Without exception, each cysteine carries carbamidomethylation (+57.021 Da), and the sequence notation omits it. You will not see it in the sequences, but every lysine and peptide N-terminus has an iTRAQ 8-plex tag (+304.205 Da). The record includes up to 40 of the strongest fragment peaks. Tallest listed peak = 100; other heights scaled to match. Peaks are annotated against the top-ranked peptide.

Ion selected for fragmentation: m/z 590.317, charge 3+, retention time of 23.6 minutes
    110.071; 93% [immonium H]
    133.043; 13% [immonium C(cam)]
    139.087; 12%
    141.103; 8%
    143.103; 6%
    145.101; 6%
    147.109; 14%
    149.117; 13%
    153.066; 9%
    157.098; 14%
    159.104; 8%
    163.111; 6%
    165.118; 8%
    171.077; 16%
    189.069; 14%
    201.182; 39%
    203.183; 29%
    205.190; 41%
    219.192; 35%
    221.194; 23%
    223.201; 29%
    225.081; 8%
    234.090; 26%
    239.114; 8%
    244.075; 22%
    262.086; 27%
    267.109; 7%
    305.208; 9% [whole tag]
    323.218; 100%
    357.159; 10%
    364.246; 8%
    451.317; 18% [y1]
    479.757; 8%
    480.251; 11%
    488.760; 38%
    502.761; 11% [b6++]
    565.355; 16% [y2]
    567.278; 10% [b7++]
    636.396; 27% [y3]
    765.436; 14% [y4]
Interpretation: CTISTHEANK
Confidence: 0.55
Other contenders: anything else - 0.45
Precursor neutral mass: 1767.929 Da

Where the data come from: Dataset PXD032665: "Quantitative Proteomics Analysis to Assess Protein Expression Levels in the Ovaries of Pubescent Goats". The biological material was derived from Capra hircus. The sample: strain: Anhui white goat; material: ovary; itraq mix: prepubertal and pubertal ovaries. Proteins were cut into peptides with trypsin. Note that the instrument was Q Exactive HF.